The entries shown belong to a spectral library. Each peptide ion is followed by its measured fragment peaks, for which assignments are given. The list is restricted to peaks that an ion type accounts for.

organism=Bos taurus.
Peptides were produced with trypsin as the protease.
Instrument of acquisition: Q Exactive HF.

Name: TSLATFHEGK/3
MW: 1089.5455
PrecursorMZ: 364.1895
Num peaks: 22
84.0447 14 imm E-18
84.0811 24 imm K-17
86.0968 100 imm L/I
102.0549 5 imm E
110.0716 16 imm H
120.0808 13 imm F
129.1023 17 y1-18
130.0859 7 y1-17
147.1126 10 y1
161.0918 28 a2
171.0757 4 b2-18
189.0866 13 b2
204.1337 6 y2
309.1544 4 y5^2+
315.1647 7 y3-18
333.1739 6 y3
359.6812 12 y6^2+
395.1967 8 y7^2+
470.2336 12 y4
617.3047 9 y5
718.3496 17 y6
789.3862 17 y7
Certainty: very high

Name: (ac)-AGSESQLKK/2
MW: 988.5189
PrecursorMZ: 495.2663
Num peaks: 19
84.0447 21 imm E-18
84.0812 57 imm K-17
86.0601 31 a1
86.0971 100 imm L/I
102.0551 37 imm E
114.0549 70 b1
129.1018 62 y1-18
130.0861 23 y1-17
147.1124 74 y1
171.0757 30 b2
217.0813 62 internal SE
230.1133 22 a3
275.2085 20 y2
429.7356 46 y8-18^2+
438.7409 64 y8^2+
486.2568 34 p-18^2+
603.3780 48 y5
732.4245 28 y6
876.4876 28 y8
Certainty: very high

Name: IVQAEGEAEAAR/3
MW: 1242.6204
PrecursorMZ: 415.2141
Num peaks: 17
86.0969 81 imm L/I
101.0709 19 imm Q
102.0552 88 imm E
158.0922 14 y1-17
175.1187 67 y1
185.1646 45 a2
213.1593 24 b2
246.1553 21 y2
259.1412 10 y5^2+
317.1930 100 y3
329.1452 16 internal QAE
341.2192 29 b3
428.2227 22 y4-18
446.2361 86 y4
507.2357 14 y10-18^2+
517.2726 81 y5
703.3358 18 y7
Certainty: very high

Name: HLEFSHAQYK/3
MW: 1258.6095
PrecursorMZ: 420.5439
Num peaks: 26
110.0715 100 imm H
120.0809 16 imm F
129.1024 41 y1-18
130.0865 20 y1-17
136.0758 27 imm Y
147.1130 29 y1
200.1040 7 internal AQ
223.1557 17 a2
225.0979 5 internal SH
251.1503 22 b2
310.1770 16 y2
323.6696 11 y5^2+
362.1837 11 b3-18
367.1788 9 y6^2+
376.1815 20 b6^2+
380.1943 5 b3
411.6973 18 b7^2+
440.7187 6 y7^2+
475.7293 18 b8^2+
496.2345 7 y8-18^2+
509.2747 19 y4
561.7828 7 y9^2+
596.2809 11 b5-18
614.2914 8 b5
646.3214 5 y5
880.4415 4 y7
Certainty: very high